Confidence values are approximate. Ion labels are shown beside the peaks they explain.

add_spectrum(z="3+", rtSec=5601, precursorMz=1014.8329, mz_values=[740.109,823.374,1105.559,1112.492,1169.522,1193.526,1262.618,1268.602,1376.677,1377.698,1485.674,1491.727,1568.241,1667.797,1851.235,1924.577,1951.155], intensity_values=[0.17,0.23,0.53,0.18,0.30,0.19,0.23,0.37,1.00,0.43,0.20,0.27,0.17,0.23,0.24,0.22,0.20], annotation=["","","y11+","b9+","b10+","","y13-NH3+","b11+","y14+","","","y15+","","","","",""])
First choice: YYRDQGETVGVIAVDPSSPYTGGAVLGDR, probability 60% / other, probability 40%

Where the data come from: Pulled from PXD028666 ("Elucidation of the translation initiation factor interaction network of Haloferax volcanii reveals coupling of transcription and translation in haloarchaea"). Derived from Haloferax volcanii. Experimental condition: material: cytoplasmic extract, nickel affinity eluate; extract: His6-tag co-affinity isolation, tryptic digest. Cleaved with trypsin. Instrument = LTQ Orbitrap Velos; fragmentation = HCD.